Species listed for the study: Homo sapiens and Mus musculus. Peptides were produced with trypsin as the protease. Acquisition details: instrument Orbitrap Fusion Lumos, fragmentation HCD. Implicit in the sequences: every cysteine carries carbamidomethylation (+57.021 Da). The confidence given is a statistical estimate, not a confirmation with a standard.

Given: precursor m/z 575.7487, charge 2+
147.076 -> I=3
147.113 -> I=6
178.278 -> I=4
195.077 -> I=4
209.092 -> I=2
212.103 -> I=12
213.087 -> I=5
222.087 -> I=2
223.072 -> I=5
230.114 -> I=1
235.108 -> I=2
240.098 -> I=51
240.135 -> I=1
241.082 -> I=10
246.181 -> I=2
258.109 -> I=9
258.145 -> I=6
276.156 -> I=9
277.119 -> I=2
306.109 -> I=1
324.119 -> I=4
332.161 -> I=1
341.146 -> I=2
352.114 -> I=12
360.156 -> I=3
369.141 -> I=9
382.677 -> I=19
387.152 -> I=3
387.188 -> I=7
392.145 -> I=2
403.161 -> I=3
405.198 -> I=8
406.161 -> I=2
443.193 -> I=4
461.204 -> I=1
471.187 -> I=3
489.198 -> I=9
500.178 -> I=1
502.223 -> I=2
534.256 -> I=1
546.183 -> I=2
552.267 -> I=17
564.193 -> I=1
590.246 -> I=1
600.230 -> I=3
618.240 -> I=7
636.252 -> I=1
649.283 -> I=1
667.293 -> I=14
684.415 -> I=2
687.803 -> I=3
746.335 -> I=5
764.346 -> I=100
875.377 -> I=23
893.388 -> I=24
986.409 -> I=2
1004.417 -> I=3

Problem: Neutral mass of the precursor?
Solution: The neutral mass is 1149.483 Da, from (m/z − 1.00728) × 2.

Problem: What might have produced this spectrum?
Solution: EQEPDFEEK
Confidence in the match: 99%

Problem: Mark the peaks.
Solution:
ion	m/z
y1+	147.113
internal PD	213.087
a2+	230.114
b2-H2O+	240.098
b2-NH3+	241.082
b2+	258.109
y2-H2O+	258.145
y2+	276.156
internal FE	277.119
internal PDF	360.156
b3-H2O+	369.141
y6++	382.677
b3+	387.152
y3-H2O+	387.188
internal DFE	392.145
y3+	405.198
internal FEE	406.161
internal EPDF	489.198
y8-H2O++	502.223
y4-H2O+	534.256
y4+	552.267
internal PDFEE	618.240
y5-H2O+	649.283
y5+	667.293
y6-H2O+	746.335
y6+	764.346
y7-H2O+	875.377
y7+	893.388
y8-NH3+	1004.417

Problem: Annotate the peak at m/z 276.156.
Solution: m/z 276.156 = y2+; the last 2 residues (EK), charge 1+.

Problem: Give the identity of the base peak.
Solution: It is y6+ at m/z 764.346: the last 6 residues (PDFEEK), charge 1+.

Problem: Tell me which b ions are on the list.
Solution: b2 and b3.

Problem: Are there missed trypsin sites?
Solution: Zero missed sites.